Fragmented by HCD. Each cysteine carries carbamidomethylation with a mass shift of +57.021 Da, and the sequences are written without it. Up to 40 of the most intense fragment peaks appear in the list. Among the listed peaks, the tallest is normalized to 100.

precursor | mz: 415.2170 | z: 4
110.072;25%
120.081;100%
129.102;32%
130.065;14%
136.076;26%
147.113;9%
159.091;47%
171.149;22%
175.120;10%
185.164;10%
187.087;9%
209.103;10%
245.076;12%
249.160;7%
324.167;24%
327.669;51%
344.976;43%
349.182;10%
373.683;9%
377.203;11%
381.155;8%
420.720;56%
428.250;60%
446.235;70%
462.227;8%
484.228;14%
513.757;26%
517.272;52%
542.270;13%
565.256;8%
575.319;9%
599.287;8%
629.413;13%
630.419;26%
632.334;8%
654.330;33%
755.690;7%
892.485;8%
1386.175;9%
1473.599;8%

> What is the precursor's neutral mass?
The m/z less the proton mass (1.00728), all multiplied by 4, is 1656.839 Da.

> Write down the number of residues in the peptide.
Its length is 15 residues.

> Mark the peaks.
y1 175.120 | y3 349.182 | y4 446.235 | y5 517.272 | y6 654.330 | y6(2+) 327.669 | y7(2+) 377.203 | y8(2+) 420.720 | y9(2+) 513.757 | y10(2+) 542.270 | b4 428.250 | b5 575.319 | b6 632.334 | int HA 209.103 | int SVH 324.167 | immonium H 110.072 | immonium F 120.081 | immonium W 159.091

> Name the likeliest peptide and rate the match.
{"KIADFGWSVHAPSSR": 0.99}

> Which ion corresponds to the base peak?
m/z 120.081 is due to immonium F, that is, the immonium ion of phenylalanine.

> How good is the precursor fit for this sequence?
Computed m/z 415.2166, giving +1.0 ppm error.